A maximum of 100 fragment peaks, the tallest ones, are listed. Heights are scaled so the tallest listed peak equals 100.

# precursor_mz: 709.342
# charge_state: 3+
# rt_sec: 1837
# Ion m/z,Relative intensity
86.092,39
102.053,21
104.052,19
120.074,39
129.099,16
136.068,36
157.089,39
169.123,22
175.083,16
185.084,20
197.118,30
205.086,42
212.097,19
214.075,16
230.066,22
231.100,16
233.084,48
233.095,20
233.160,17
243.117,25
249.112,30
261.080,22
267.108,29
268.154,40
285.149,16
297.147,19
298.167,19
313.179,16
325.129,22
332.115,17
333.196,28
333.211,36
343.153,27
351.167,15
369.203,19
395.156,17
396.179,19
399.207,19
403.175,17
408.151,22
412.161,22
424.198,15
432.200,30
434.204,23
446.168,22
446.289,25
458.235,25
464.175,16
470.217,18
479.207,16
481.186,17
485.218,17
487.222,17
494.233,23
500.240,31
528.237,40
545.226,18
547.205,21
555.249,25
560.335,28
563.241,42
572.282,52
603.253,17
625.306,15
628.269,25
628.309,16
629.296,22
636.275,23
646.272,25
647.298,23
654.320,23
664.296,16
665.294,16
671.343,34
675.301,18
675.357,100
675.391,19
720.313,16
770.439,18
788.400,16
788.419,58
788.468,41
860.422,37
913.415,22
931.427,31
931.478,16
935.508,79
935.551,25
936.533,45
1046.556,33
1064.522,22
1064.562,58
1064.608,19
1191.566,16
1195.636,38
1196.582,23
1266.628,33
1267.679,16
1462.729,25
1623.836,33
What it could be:
- TMSSGVTPVAMEFLDNLSVK [99%]
Modified residues: none | Calculated monoisotopic mass: 2125.0435 Da | Share of listed intensity explained: 26% | Bonds covered: 11 of 19 | Species: Helicobacter pylori
Assignments:
333.211 y3
446.289 y4
560.335 y5
675.357 y6
935.508 y8
1064.562 y9
1266.628 y11
1462.729 y13
233.095 b2
464.175 b5
563.241 b6
664.296 b7
860.422 b9
770.439 y7-H2O
1046.556 y9-H2O
625.306 y11-NH3²⁺
446.168 b5-H2O
545.226 b6-H2O
646.272 b7-H2O
102.053 E immonium
104.052 M immonium

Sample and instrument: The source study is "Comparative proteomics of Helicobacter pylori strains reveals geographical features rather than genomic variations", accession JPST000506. Experimental condition: organism: Helicobacter pylori. The sample was digested using trypsin.